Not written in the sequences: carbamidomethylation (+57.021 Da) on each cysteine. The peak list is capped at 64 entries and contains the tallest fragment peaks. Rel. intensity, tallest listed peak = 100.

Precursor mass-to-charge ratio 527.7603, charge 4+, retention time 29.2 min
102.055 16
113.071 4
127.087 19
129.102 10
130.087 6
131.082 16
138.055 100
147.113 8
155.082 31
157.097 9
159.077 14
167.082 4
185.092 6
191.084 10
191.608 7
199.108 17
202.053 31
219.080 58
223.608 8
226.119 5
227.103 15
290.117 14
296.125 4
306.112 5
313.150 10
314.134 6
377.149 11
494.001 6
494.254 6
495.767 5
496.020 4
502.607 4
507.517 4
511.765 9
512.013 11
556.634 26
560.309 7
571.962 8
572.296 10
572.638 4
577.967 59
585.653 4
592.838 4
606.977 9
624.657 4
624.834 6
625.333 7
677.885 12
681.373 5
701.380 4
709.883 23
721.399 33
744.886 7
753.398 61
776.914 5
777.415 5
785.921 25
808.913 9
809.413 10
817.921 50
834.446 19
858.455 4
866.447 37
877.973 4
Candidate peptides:
1. AM(ox)ASPESGLEVRDRM(ox)WLK [98%]
Modified residues: oxidation on M2 and oxidation on M15
Elemental formula: C89H146N26O29S2
Calculated mass: 2107.0190 Da
Cleavages seen: 10 of 17
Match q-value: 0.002
From protein: Segment polarity protein dishevelled homolog DVL-3 (DVL3, Q92997)
Precursor neutral mass: 2107.012 Da
Peak labels:
102.055,E immonium
129.102,y(1)-18
130.087,y(1)-17
131.082,int. AS-28
147.113,y(1)
155.082,b(2)-64
157.097,int. SP-28
159.077,int. AS
167.082,int. SP-18
185.092,int. SP
191.084,a(2)
199.108,int. PE-28
219.080,b(2)
226.119,b(3)-64
227.103,int. PE
290.117,b(3)
296.125,int. SPE-18
306.112,int. M(ox)AS
313.150,b(4)-64
314.134,int. SPE
377.149,b(4)
511.765,prec-64^4+
512.013,prec-64^4+ 13C
560.309,y(8)^2+
577.967,y(14)^3+
606.977,y(15)^3+
624.834,y(9)^2+
625.333,y(9)^2+ 13C
677.885,y(11)-64^2+
681.373,y(10)^2+
709.883,y(11)^2+
721.399,y(12)-64^2+
744.886,y(12)-17^2+
753.398,y(12)^2+
785.921,y(13)-64^2+
808.913,y(13)-18^2+
809.413,y(13)-17^2+
817.921,y(13)^2+
834.446,y(14)-64^2+
866.447,y(14)^2+

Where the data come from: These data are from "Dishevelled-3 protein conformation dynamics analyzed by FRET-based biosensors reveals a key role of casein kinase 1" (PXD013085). This sample is of Homo sapiens origin. Sample conditions: strain: HEK293; material: immunoprecipitated FLAG-DVL3 gel band from cells; genotype: FLAG-DVL3 overexpression; extract: TiO2 phosphopeptide enrichment; method: nanoLC-MS/MS DDA HCD, 65 min gradient. Protease: trypsin. The method of fragmentation was HCD.